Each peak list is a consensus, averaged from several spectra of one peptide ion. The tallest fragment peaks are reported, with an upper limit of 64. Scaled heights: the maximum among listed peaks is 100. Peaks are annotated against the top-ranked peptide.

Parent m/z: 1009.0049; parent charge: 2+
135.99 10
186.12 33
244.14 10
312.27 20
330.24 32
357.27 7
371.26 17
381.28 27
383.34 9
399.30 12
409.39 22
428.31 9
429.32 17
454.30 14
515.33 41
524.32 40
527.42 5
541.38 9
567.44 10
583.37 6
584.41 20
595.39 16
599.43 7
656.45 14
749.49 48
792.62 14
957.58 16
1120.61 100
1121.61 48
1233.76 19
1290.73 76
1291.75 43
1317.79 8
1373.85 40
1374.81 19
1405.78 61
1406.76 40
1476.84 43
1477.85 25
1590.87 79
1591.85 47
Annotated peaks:
1120.61,y9
1590.87,y14
1290.73,y11
1405.78,y12
749.49,y6
1121.61,y9 13C
1591.85,y14 13C
1291.75,y11 13C
1476.84,y13
515.33,y4
1406.76,y12 13C
524.32,b5-NH3
1477.85,y13 13C
409.39,b4-H2O
584.41,a6
312.27,y3-NH3
1233.76,y10
595.39,b6-NH3
399.30,a4
541.38,b5
Top candidate: EALINADGIIEESFWPGR
Probability correct: 90%
Modifications: none | Theoretical neutral mass: 2015.9953 Da | Bonds covered: 8 of 17

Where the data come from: Sample origin: Zea mays. Fragmentation type: HCD. Fragment tolerance: 0.5 m/z.